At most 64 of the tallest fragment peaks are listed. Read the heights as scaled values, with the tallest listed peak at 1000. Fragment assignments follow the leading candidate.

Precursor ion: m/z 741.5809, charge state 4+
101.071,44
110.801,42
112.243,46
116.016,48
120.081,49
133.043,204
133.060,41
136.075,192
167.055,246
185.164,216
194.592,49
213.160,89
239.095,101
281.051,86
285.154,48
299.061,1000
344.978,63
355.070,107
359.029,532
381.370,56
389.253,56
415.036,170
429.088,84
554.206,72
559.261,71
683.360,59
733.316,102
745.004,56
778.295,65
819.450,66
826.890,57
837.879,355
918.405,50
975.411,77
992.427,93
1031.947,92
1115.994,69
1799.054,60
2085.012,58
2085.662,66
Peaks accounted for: 554.206 [y4]; 778.295 [y6 +SH]; 992.427 [y8 +TL]; 837.879 [y14++]; 975.411 [y16++ +DC(cam)]; 1031.947 [y17++ +L]; 1115.994 [y19++ +PA]; 213.160 [b2 +LV]; 733.316 [b7]; 185.164 [a2]; 101.071 [imm(Q)]; 133.043 [imm(C(cam))]
Top candidate: LVESSGC(cam)PALDC(cam)PESQQITLSHSC(cam)C(cam)K
Posterior probability: 90%
Also possible: none
Mass error: +0.5 ppm | Matched intensity: 29% | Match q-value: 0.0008 | Protein match: Protein kinase C-binding protein NELL2 (NELL2, F7GWK3) | Measured neutral mass: 2962.294 Da | Order not shown by the fragments: L1-V2, E3-C7, P8-A9, D11-C12, P13-I18, T19-L20, S21-H22, S23-K26

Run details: Sample species: Macaca mulatta. Sample conditions: material: cerebrospinal fluid. Protease: trypsin. Note that the data were acquired on Q Exactive with HCD fragmentation.